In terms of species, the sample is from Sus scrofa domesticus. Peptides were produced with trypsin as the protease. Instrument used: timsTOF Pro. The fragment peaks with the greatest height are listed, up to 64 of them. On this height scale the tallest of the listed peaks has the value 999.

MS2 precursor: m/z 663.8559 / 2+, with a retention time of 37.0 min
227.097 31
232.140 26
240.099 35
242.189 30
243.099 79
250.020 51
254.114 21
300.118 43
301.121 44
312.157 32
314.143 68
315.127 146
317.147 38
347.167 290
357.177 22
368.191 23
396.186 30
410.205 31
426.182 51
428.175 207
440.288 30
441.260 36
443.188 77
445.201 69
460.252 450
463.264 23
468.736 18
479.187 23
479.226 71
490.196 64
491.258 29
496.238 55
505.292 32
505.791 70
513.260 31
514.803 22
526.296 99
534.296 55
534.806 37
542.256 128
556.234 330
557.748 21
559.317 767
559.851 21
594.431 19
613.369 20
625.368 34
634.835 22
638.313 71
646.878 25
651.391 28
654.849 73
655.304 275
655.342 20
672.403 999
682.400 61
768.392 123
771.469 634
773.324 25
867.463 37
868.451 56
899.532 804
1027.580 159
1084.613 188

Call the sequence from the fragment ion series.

Precursor neutral mass is 1325.697 Da (m/z 663.8559, charge state 2+).

y ions read from the C-terminal end; the starting point is water plus a proton (19.018):
y2 232.140: +213.122 = a gap that fits G + R, or N + V (order open)
y3 347.167: +115.027 = D
y4 460.252: +113.085 = L/I
y5 559.317: +99.065 = V
y6 672.403: +113.086 = L/I
y7 771.469: +99.066 = V
y8 899.532: +128.063 = Q
y9 1027.580: +128.048 = Q
y10 1084.613: +57.033 = G
The last y ion falls 242.09 short of MH+, which corresponds to a gap that fits N + Q (order open)

Here is the b series, read from the N-terminus and starting from a proton (1.007):
b2 243.099: +242.092 = a gap that fits N + Q (order open)
b3 300.118: +57.019 = G
b4 428.175: +128.057 = Q
b5 556.234: +128.059 = Q
b6 655.304: +99.070 = V
b7 768.392: +113.088 = L/I
b8 867.463: +99.071 = V

The steps fix (242.092 Da)GQQVLVLD(213.122 Da), where a mass stands for residues that they leave open. L = Leu or Ile.

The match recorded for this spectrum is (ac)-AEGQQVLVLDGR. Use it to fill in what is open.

242.092 = (ac)-AE (calculated 242.090)
213.122 = GR (calculated 213.123)
Its calculated mass is 1325.694 Da, and the precursor gives 1325.697.

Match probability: 99%
Fragment matches: 232.140: y2+, 243.099: b2+, 300.118: b3+, 314.143: GQQ internal, 315.127: EGQ internal, 347.167: y3+, 428.175: b4+, 440.288: QVLV internal, 441.260: y8-H2O++, 443.188: EGQQ internal, 460.252: y4+, 505.292: y9-H2O++, 505.791: y9-NH3++, 534.296: y10-NH3++, 556.234: b5+, 559.317: y5+, 654.849: precursor-H2O++, 655.304: b6+, 655.342: precursor-NH3++, 672.403: y6+, 768.392: b7+, 771.469: y7+, 867.463: b8+, 899.532: y8+, 1027.580: y9+, 1084.613: y10+